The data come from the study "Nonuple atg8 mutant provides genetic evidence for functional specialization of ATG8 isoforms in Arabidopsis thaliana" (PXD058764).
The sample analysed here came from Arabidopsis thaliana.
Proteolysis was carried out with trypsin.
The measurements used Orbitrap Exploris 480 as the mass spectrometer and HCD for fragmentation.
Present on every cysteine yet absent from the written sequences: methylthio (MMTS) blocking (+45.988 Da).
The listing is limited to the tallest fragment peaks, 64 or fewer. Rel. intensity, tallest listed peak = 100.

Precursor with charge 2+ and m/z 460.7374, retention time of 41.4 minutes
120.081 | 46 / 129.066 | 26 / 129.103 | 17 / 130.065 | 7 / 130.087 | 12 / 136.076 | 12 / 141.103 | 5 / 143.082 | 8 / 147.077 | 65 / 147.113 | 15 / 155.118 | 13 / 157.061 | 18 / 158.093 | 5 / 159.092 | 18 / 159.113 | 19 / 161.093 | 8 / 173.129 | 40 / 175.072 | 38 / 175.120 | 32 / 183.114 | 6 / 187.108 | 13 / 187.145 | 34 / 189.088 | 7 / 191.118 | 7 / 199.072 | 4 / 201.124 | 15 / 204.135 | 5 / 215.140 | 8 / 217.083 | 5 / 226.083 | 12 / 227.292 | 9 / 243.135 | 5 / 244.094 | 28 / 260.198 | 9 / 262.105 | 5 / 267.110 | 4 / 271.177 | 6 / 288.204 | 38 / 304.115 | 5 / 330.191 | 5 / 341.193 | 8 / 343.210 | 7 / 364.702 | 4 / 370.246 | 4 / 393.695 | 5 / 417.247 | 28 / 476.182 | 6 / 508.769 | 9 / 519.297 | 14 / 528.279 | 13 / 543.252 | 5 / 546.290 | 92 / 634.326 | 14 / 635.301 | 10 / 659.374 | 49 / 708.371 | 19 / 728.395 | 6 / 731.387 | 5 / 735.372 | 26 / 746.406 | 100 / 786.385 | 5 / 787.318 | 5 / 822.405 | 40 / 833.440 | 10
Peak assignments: 175.120: y(1), 288.204: y(2), 417.247: y(3), 546.290: y(4), 659.374: y(5), 330.191: y(5)++, 746.406: y(6), 833.440: y(7), 175.072: b(2), 262.105: b(3), 158.093: y(1)-NH3, 271.177: y(2)-NH3, 528.279: y(4)-H2O, 728.395: y(6)-H2O, 364.702: y(6)-H2O++, 157.061: b(2)-H2O, 244.094: b(3)-H2O, 147.077: a(2), 173.129: internal-SL-CO, 183.114: internal-SL-H2O, 201.124: internal-SL, 215.140: internal-LE-CO, 243.135: internal-LE
Interpretation: SSSLEEIR
Confidence: 0.99
Modified residues: none
Explained intensity: 55%
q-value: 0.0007
Observed mass: 919.460 Da